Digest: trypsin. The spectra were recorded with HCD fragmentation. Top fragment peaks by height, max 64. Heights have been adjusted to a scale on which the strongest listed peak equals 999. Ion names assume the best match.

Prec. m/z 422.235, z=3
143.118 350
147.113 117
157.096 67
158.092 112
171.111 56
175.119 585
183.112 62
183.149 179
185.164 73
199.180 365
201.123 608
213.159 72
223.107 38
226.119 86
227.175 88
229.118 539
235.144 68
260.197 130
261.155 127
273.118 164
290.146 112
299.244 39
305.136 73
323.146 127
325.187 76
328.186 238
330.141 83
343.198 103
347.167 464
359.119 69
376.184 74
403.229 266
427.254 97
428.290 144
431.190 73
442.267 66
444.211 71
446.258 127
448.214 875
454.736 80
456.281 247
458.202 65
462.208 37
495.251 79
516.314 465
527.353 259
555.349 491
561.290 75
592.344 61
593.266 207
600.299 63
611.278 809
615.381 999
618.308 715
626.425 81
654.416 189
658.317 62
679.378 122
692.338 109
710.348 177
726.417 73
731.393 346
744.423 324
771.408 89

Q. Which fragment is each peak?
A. y1 +R = 175.119, y2 +D = 290.146, y3 +G = 347.167, y4 +T = 448.214, y5 +Y = 611.278, y6 +V = 710.348, b3 +KVD = 343.198, b4 +L = 456.281, b5 +V = 555.349, b6 +V = 654.416, y1-17 = 158.092, y2-17 = 273.118, y3-17 = 330.141, y4-17 = 431.190, y5-18 = 593.266, y6-18 = 692.338, b3-18 = 325.187, a4 = 428.290, a5 = 527.353, a6 = 626.425, int(VDL) = 328.186, int(VDLV) = 427.254

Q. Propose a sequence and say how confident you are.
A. KVDLVVYTGDR
ID confidence: 99%

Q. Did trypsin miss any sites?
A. The sequence shows 1: after K1.